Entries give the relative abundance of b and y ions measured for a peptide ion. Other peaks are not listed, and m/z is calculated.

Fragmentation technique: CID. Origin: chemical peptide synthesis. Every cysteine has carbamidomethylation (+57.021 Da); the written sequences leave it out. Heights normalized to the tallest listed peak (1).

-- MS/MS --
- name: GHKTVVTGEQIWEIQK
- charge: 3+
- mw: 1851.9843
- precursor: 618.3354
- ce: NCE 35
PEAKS
195.088(0.03) = b2
259.153(0.01) = y4²⁺
262.153(0.01) = b5²⁺
275.171(0.05) = y2
323.183(0.03) = b3
352.192(0.02) = y5²⁺
362.211(0.04) = b7²⁺
388.255(0.11) = y3
390.722(0.05) = b8²⁺
424.230(0.03) = b4
455.243(0.16) = b9²⁺
472.764(0.07) = y7²⁺
517.298(0.32) = y4
519.272(0.54) = b10²⁺
523.299(0.04) = b5
537.285(0.05) = y8²⁺
575.814(0.71) = b11²⁺
622.367(0.04) = b6
668.854(0.32) = b12²⁺
703.377(0.97) = y5
715.388(0.04) = y12²⁺
723.415(0.09) = b7
733.375(0.30) = b13²⁺
765.912(0.06) = y13²⁺
780.436(0.10) = b8
789.917(0.20) = b14²⁺
816.461(0.37) = y6
829.959(0.14) = y14²⁺
853.947(1.00) = b15²⁺
898.489(0.11) = y15²⁺
909.479(0.09) = b9
944.520(0.15) = y7
1037.537(0.05) = b10
1073.563(0.02) = y8
1130.584(0.04) = y9
1150.621(0.02) = b11
1231.632(0.01) = y10
1330.700(0.01) = y11
1336.701(0.01) = b12
1429.769(0.01) = y12
1465.743(0.01) = b13

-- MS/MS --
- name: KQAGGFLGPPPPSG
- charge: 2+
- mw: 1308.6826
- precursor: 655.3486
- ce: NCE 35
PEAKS
257.161(0.02) = b2
260.124(0.14) = y3
328.198(0.03) = b3
357.177(0.53) = y4
380.211(0.01) = b8²⁺
385.219(0.03) = b4
428.737(0.02) = b9²⁺
442.241(0.09) = b5
454.230(0.69) = y5
477.264(0.12) = b10²⁺
525.790(0.16) = b11²⁺
551.282(1.00) = y6
574.317(0.24) = b12²⁺
589.309(0.33) = b6
608.304(0.92) = y7
617.833(0.70) = b13²⁺
702.393(0.96) = b7
721.388(0.21) = y8
759.415(0.96) = b8
856.468(0.60) = b9
868.456(0.09) = y9
925.478(0.08) = y10
953.520(0.73) = b10
982.499(0.12) = y11
1050.573(0.13) = b11
1053.536(0.17) = y12
1181.595(0.10) = y13

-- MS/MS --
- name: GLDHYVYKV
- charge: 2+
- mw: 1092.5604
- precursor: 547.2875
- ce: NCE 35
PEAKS
171.113(0.01) = b2
212.103(0.01) = b4²⁺
246.181(0.09) = y2
286.140(0.02) = b3
343.169(0.02) = b6²⁺
404.721(0.17) = y6²⁺
409.245(0.14) = y3
423.199(0.08) = b4
424.701(0.01) = b7²⁺
462.235(0.19) = y7²⁺
488.748(0.18) = b8²⁺
508.313(0.07) = y4
518.777(0.01) = y8²⁺
586.262(0.10) = b5
671.376(0.10) = y5
685.330(0.44) = b6
808.435(0.07) = y6
848.394(1.00) = b7
923.462(0.06) = y7
976.489(0.08) = b8

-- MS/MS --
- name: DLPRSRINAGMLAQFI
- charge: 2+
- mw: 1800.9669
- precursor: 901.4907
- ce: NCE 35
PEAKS
279.170(0.01) = y2
326.171(0.01) = b3
407.229(0.01) = y3
478.266(0.01) = y4
482.272(0.01) = b4
512.288(0.01) = b9²⁺
569.304(0.01) = b5
591.350(0.01) = y5
606.319(0.01) = b11²⁺
617.342(0.01) = y11²⁺
660.858(0.01) = y12²⁺
662.861(0.01) = b12²⁺
698.380(0.01) = b13²⁺
725.405(0.01) = b6
738.909(0.01) = y13²⁺
762.409(0.03) = b14²⁺
779.412(0.07) = y7
787.435(0.11) = y14²⁺
835.943(0.14) = b15²⁺
838.489(0.01) = b7
843.977(1.00) = y15²⁺
850.449(0.01) = y8
952.532(0.01) = b8
964.492(0.01) = y9
1023.569(0.01) = b9
1077.576(0.01) = y10
1080.591(0.01) = b10
1211.631(0.01) = b11
1233.677(0.01) = y11
1320.709(0.01) = y12
1324.715(0.01) = b12
1395.753(0.01) = b13
1476.810(0.01) = y13
1523.811(0.01) = b14
1573.863(0.01) = y14

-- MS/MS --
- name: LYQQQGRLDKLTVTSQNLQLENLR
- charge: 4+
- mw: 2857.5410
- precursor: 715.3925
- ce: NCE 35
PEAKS
201.627(0.01) = y3²⁺
266.148(0.01) = y4²⁺
277.155(0.01) = b2
288.203(0.04) = y2
322.690(0.03) = y5²⁺
386.719(0.04) = y6²⁺
402.246(0.13) = y3
405.213(0.01) = b3
437.730(0.01) = b7²⁺
443.261(0.07) = y7²⁺
482.268(0.01) = b12³⁺
494.272(0.01) = b8²⁺
500.283(0.03) = y8²⁺
531.289(0.47) = y4
533.272(0.02) = b4
551.786(0.01) = b9²⁺
564.312(0.02) = y9²⁺
577.984(0.03) = b15³⁺
607.828(0.01) = y10²⁺
615.833(0.04) = b10²⁺
620.671(0.13) = b16³⁺
644.373(0.70) = y5
658.352(0.26) = y11²⁺
658.685(0.26) = b17³⁺
661.330(0.02) = b5
662.372(0.01) = y17³⁺
672.375(0.08) = b11²⁺
707.886(0.01) = y12²⁺
718.352(0.01) = b6
722.899(0.05) = b12²⁺
733.413(0.26) = y19³⁺
739.066(0.33) = b19³⁺
758.410(0.01) = y13²⁺
772.431(0.89) = y6
772.433(0.89) = b13²⁺
776.760(0.45) = b20³⁺
814.952(0.02) = y14²⁺
818.786(0.01) = y21³⁺
822.957(0.14) = b14²⁺
857.789(0.10) = b22³⁺
861.472(0.04) = y22³⁺
866.473(0.10) = b15²⁺
874.453(0.02) = b7
878.999(0.01) = y15²⁺
885.515(0.11) = y7
915.826(0.01) = y23³⁺
930.502(0.28) = b16²⁺
987.524(1.00) = b17²⁺
987.537(1.00) = b8
993.055(0.01) = y17²⁺
999.558(0.06) = y8
1044.066(0.26) = b18²⁺
1071.105(0.01) = y18²⁺
1099.616(0.07) = y19²⁺
1102.564(0.02) = b9
1108.095(0.22) = b19²⁺
1127.617(0.01) = y9
1164.637(0.01) = b20²⁺
1214.649(0.01) = y10
1227.675(0.01) = y21²⁺
1229.158(0.01) = b21²⁺
1230.659(0.01) = b10
1286.180(0.01) = b22²⁺
1342.722(0.01) = b23²⁺
1343.743(0.01) = b11
1414.765(0.01) = y12
1444.791(0.01) = b12

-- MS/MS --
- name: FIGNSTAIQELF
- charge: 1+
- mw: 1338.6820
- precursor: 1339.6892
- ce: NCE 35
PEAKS
408.213(0.01) = y3
432.224(0.02) = b4
519.256(0.02) = b5
536.271(0.03) = y4
620.304(0.03) = b6
649.356(0.03) = y5
691.341(0.06) = b7
720.393(0.02) = y6
804.425(0.21) = b8
821.440(0.05) = y7
908.472(0.03) = y8
932.484(0.18) = b9
1022.515(0.02) = y9
1061.526(0.54) = b10
1079.537(0.17) = y10
1174.610(1.00) = b11
1192.621(0.02) = y11

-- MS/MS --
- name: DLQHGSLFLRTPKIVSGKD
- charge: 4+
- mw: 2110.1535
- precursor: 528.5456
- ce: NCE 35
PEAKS
160.084(0.01) = y3²⁺
229.118(0.06) = b2
253.134(0.03) = y5²⁺
262.140(0.04) = y2
276.132(0.01) = b5²⁺
309.676(0.13) = y6²⁺
319.161(0.05) = y3
357.177(0.04) = b3
373.724(0.01) = y7²⁺
376.190(0.03) = b7²⁺
405.247(0.04) = y11³⁺
406.193(0.46) = y4
422.250(0.03) = y8²⁺
423.563(0.02) = b11³⁺
449.725(0.05) = b8²⁺
454.270(0.09) = y12³⁺
455.914(0.02) = b12³⁺
491.964(0.08) = y13³⁺
494.236(0.07) = b4
498.612(0.05) = b13³⁺
505.262(0.47) = y5
506.267(0.15) = b9²⁺
520.975(0.06) = y14³⁺
536.307(0.08) = b14³⁺
539.982(0.20) = y15³⁺
550.825(0.05) = y10²⁺
551.257(0.05) = b5
569.330(0.18) = b15³⁺
584.317(0.08) = b10²⁺
598.340(0.04) = b16³⁺
607.367(0.09) = y11²⁺
617.348(0.26) = b17³⁺
618.346(0.21) = y6
628.355(0.29) = y17³⁺
634.841(0.08) = b11²⁺
638.289(0.05) = b6
660.046(0.44) = b18³⁺
666.049(0.09) = y18³⁺
680.901(0.17) = y12²⁺
683.367(0.02) = b12²⁺
737.443(0.03) = y13²⁺
746.441(0.01) = y7
747.415(1.00) = b13²⁺
751.373(0.08) = b7
780.959(0.01) = y14²⁺
803.957(0.07) = b14²⁺
809.470(0.05) = y15²⁺
843.493(0.01) = y8
853.491(0.02) = b15²⁺
877.999(0.01) = y16²⁺
898.442(0.03) = b8
925.518(0.02) = b17²⁺
944.541(0.01) = y9
998.571(0.01) = y18²⁺
1011.526(0.01) = b9
1167.627(0.01) = b10
1213.726(0.01) = y11
1268.675(0.02) = b11

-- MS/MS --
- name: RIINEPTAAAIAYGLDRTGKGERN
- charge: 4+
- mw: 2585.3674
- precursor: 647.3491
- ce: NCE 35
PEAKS
254.468(0.01) = y7³⁺
270.192(0.01) = b2
289.162(0.01) = y2
306.502(0.01) = y8³⁺
313.685(0.01) = b5²⁺
330.675(0.01) = y6²⁺
362.211(0.01) = b6²⁺
381.199(0.01) = y7²⁺
383.277(0.03) = b3
401.546(0.01) = y11³⁺
412.735(0.03) = b7²⁺
418.204(0.01) = y3
448.253(0.06) = b8²⁺
455.901(0.02) = y12³⁺
459.249(0.20) = y8²⁺
475.226(0.12) = y4
479.580(0.05) = y13³⁺
483.772(0.20) = b9²⁺
497.319(0.06) = b4
517.274(0.14) = y14³⁺
519.291(0.29) = b10²⁺
540.953(0.08) = y15³⁺
564.632(0.08) = y16³⁺
573.305(0.07) = y10²⁺
588.311(0.08) = y17³⁺
601.815(0.24) = y11²⁺
603.321(0.07) = y5
609.336(0.06) = b17³⁺
611.351(0.12) = b12²⁺
621.994(0.03) = y18³⁺
626.362(0.20) = b5
654.345(0.01) = y19³⁺
660.342(0.01) = y6
662.025(0.01) = b19³⁺
683.347(0.59) = y12²⁺
692.883(0.01) = b13²⁺
697.359(0.01) = y20³⁺
718.866(0.84) = y13²⁺
721.394(0.02) = b14²⁺
723.415(0.01) = b6
723.731(0.01) = b21³⁺
735.373(0.01) = y21³⁺
761.390(0.01) = y7
766.745(0.07) = b22³⁺
773.068(0.01) = y22³⁺
775.408(0.52) = y14²⁺
810.926(0.40) = y15²⁺
818.779(0.01) = b23³⁺
824.462(0.06) = b7
835.449(0.04) = b16²⁺
846.445(0.27) = y16²⁺
881.963(0.17) = y17²⁺
895.500(0.07) = b8
913.500(0.01) = b17²⁺
917.491(0.02) = y8
932.487(0.08) = y18²⁺
964.023(0.01) = b18²⁺
966.537(0.05) = b9
981.014(0.04) = y19²⁺
992.534(0.01) = b19²⁺
1037.574(0.18) = b10
1045.535(1.00) = y20²⁺
1102.556(0.01) = y21²⁺
1149.614(0.04) = b22²⁺
1150.658(0.02) = b11
1202.624(0.01) = y11
1221.695(0.01) = b12

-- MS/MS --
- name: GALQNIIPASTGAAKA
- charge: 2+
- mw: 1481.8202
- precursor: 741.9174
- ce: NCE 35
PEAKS
218.150(0.01) = y2
242.150(0.01) = b3
289.187(0.01) = y3
360.224(0.01) = y4
370.208(0.02) = b4
387.211(0.01) = y9²⁺
417.246(0.02) = y5
484.251(0.02) = b5
500.295(0.01) = y11²⁺
518.293(0.02) = y6
557.317(0.01) = y12²⁺
597.336(0.16) = b6
605.325(0.04) = y7
621.346(0.04) = y13²⁺
676.362(0.04) = y8
677.888(0.06) = y14²⁺
697.394(0.05) = b15²⁺
710.420(0.30) = b7
713.407(0.01) = y15²⁺
773.415(1.00) = y9
807.472(0.01) = b8
878.509(0.02) = b9
886.499(0.48) = y10
965.541(0.02) = b10
999.583(0.07) = y11
1066.589(0.03) = b11
1113.626(0.09) = y12
1123.611(0.01) = b12
1194.648(0.02) = b13
1241.685(0.01) = y13
1265.685(0.03) = b14
1354.769(0.01) = y14
1393.780(0.01) = b15

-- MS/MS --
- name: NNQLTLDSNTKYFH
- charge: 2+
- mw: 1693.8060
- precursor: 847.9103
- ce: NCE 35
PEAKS
229.093(0.01) = b2
303.145(0.11) = y2
357.152(0.29) = b3
466.208(0.25) = y3
470.236(0.25) = b4
506.230(0.01) = y8²⁺
562.772(0.01) = y9²⁺
571.283(0.11) = b5
594.303(0.14) = y4
613.296(0.04) = y10²⁺
615.310(0.02) = b11²⁺
669.838(0.04) = y11²⁺
684.367(0.08) = b6
695.351(0.12) = y5
733.867(0.26) = y12²⁺
770.376(0.03) = b13²⁺
790.889(0.20) = y13²⁺
799.394(0.18) = b7
809.394(0.16) = y6
886.427(0.03) = b8
896.426(0.80) = y7
1000.469(0.03) = b9
1011.453(0.84) = y8
1101.517(0.08) = b10
1124.537(0.56) = y9
1225.585(1.00) = y10
1229.612(0.09) = b11
1338.669(0.39) = y11
1392.675(0.24) = b12
1466.727(0.02) = y12
1539.744(0.62) = b13

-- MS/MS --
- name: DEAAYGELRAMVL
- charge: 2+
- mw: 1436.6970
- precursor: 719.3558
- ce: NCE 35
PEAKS
231.170(0.06) = y2
245.077(0.02) = b2
316.114(0.03) = b3
362.211(0.01) = y3
387.151(0.04) = b4
416.241(0.01) = y7²⁺
433.248(0.03) = y4
444.752(0.01) = y8²⁺
503.235(0.01) = b9²⁺
526.284(0.01) = y9²⁺
538.754(0.05) = b10²⁺
550.214(0.05) = b5
589.349(0.08) = y5
597.321(0.07) = y11²⁺
604.274(0.28) = b11²⁺
607.236(0.02) = b6
653.808(1.00) = b12²⁺
661.842(0.04) = y12²⁺
702.433(0.08) = y6
736.278(0.02) = b7
831.476(0.03) = y7
849.362(0.03) = b8
888.497(0.12) = y8
1005.464(0.10) = b9
1051.560(0.07) = y9
1076.501(0.10) = b10
1122.598(0.02) = y10
1193.635(0.02) = y11
1207.541(0.26) = b11
1306.610(0.01) = b12

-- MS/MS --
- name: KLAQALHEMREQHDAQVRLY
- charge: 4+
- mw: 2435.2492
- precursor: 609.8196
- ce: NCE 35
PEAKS
182.081(0.03) = y1
221.145(0.01) = b4²⁺
226.137(0.02) = y3²⁺
242.186(0.03) = b2
254.826(0.01) = b7³⁺
295.165(0.02) = y2
313.205(0.04) = b6²⁺
313.223(0.04) = b3
334.510(0.01) = y8³⁺
339.700(0.01) = y5²⁺
341.520(0.02) = b9³⁺
375.219(0.01) = y6²⁺
377.196(0.01) = y9³⁺
381.735(0.08) = b7²⁺
420.211(0.01) = y10³⁺
432.732(0.03) = y7²⁺
436.568(0.01) = b11³⁺
441.282(0.01) = b4
446.256(0.05) = b8²⁺
451.266(0.09) = y3
472.244(0.01) = y11³⁺
479.254(0.03) = b12³⁺
501.262(0.08) = y8²⁺
512.319(0.05) = b5
515.925(0.27) = y12³⁺
524.940(0.18) = b13³⁺
550.335(0.23) = y4
563.283(0.98) = b14³⁺
565.291(0.27) = y9²⁺
604.625(0.01) = y14³⁺
625.403(0.10) = b6
629.648(0.13) = b16³⁺
629.812(0.13) = y10²⁺
642.320(0.09) = y15³⁺
654.348(0.35) = b11²⁺
662.671(0.04) = b17³⁺
665.999(0.27) = y16³⁺
678.393(0.34) = y5
707.863(0.04) = y11²⁺
708.685(0.36) = y17³⁺
714.704(0.08) = b18³⁺
718.377(0.14) = b12²⁺
732.364(1.00) = y18³⁺
749.430(0.54) = y6
752.399(0.06) = b19³⁺
762.462(0.02) = b7
773.383(0.55) = y12²⁺
786.907(0.15) = b13²⁺
837.904(0.47) = y13²⁺
844.420(0.04) = b14²⁺
864.457(0.27) = y7
879.939(0.06) = b15²⁺
891.505(0.08) = b8
906.434(0.46) = y14²⁺
943.968(0.01) = b16²⁺
962.976(0.11) = y15²⁺
993.502(0.01) = b17²⁺
998.495(0.18) = y16²⁺
1001.516(0.03) = y8
1022.545(0.01) = b9
1062.524(0.03) = y17²⁺
1071.553(0.01) = b18²⁺
1129.575(0.01) = y9
1178.646(0.01) = b10
1258.617(0.01) = y10
1307.689(0.01) = b11
1435.747(0.01) = b12

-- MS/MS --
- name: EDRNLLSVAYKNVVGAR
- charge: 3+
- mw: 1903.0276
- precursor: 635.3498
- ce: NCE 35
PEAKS
201.093(0.01) = b3²⁺
245.077(0.01) = b2
246.156(0.01) = y2
251.161(0.01) = y5²⁺
258.114(0.01) = b4²⁺
303.178(0.07) = y3
308.182(0.01) = y6²⁺
314.656(0.01) = b5²⁺
371.198(0.01) = b6²⁺
372.230(0.09) = y7²⁺
401.178(0.03) = b3
402.246(0.22) = y4
414.714(0.02) = b7²⁺
453.761(0.12) = y8²⁺
464.248(0.02) = b8²⁺
489.280(0.13) = y9²⁺
499.767(0.03) = b9²⁺
501.314(0.28) = y5
515.221(0.02) = b4
538.814(0.49) = y10²⁺
581.299(0.02) = b10²⁺
582.330(0.08) = y11²⁺
615.357(1.00) = y6
628.305(0.02) = b5
695.414(0.03) = y13²⁺
702.367(0.10) = b12²⁺
741.389(0.12) = b6
743.452(0.39) = y7
751.902(0.19) = b13²⁺
801.436(0.04) = b14²⁺
828.421(0.12) = b7
830.486(0.02) = y15²⁺
865.465(0.02) = b16²⁺
906.516(0.29) = y8
927.489(0.17) = b8
977.553(0.16) = y9
998.527(0.34) = b9
1076.621(0.02) = y10
1161.590(0.25) = b10
1163.653(0.06) = y11
1289.685(0.02) = b11

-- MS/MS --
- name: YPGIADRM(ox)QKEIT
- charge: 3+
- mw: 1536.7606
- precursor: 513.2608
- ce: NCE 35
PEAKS
233.150(0.14) = y2
261.123(0.11) = b2
318.145(0.04) = b3
362.192(0.01) = y3
383.194(0.01) = y6²⁺
387.201(0.01) = b7²⁺
431.229(0.07) = b4
461.245(0.09) = y7²⁺
490.287(0.03) = y4
502.266(0.09) = b5
518.758(0.01) = y8²⁺
524.748(0.02) = b9²⁺
554.277(0.47) = y9²⁺
588.795(0.03) = b10²⁺
610.819(0.12) = y10²⁺
617.293(0.02) = b6
618.346(0.01) = y5
639.330(1.00) = y11²⁺
653.316(0.10) = b11²⁺
687.856(0.61) = y12²⁺
709.858(0.28) = b12²⁺
765.381(0.01) = y6
773.394(0.01) = b7
920.429(0.01) = b8
921.482(0.01) = y7
1036.509(0.01) = y8
1048.488(0.01) = b9
1107.546(0.01) = y9